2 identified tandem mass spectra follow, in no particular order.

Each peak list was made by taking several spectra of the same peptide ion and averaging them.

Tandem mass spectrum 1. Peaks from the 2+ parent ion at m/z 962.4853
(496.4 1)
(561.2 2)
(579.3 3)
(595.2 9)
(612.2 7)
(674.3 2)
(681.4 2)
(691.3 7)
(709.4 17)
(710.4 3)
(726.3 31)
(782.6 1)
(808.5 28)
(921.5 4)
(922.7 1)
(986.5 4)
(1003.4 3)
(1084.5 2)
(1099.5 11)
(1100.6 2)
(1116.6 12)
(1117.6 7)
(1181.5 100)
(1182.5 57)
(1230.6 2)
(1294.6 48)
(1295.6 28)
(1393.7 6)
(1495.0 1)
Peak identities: 612.2 b6-H2O, 726.3 b7-NH3, 808.5 y6, 921.5 y7, 922.7 y7 isotope, 986.5 b9-NH3, 1003.4 b9, 1084.5 y8, 1099.5 b10-NH3, 1100.6 b10-NH3 isotope, 1116.6 b10, 1117.6 b10 isotope, 1181.5 y9, 1182.5 y9 isotope, 1294.6 y10, 1295.6 y10 isotope, 1393.7 y11
Assignment: NSNNTVLPYLPM[Oxidation]LFER - 90%
PTMs: oxidation on M12
Backbone bonds with an ion: 6 of 15

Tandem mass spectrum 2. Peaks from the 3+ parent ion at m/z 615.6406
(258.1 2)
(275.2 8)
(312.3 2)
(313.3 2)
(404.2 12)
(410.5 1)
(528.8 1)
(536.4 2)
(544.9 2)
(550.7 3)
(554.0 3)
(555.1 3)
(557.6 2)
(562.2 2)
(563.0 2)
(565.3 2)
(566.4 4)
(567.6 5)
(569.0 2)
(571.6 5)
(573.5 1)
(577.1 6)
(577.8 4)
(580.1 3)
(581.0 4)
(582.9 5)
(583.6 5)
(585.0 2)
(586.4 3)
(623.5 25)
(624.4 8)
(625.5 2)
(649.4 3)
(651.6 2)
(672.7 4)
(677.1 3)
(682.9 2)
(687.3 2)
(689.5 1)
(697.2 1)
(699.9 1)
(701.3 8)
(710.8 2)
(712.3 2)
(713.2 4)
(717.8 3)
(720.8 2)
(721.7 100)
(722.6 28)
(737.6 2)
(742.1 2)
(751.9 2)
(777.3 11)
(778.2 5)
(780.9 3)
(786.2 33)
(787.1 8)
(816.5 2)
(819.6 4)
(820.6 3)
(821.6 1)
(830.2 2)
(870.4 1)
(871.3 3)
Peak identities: 258.1 b2-NH3, 275.2 b2, 404.2 b3, 580.1 y10++, 623.5 y5, 624.4 y5 isotope, 687.3 b6, 721.7 y13++, 777.3 y14-H2O++, 786.2 y14++, 819.6 y7
Assignment: NC[Carbamidomethyl]EPGEKPNPVPTHLR - 99%
PTMs: carbamidomethylation on C2
Backbone bonds with an ion: 5 of 15

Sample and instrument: Material from Plasmodium falciparum was analysed. Fragmentation | CID. Expect fragment mass errors of up to 0.5 m/z.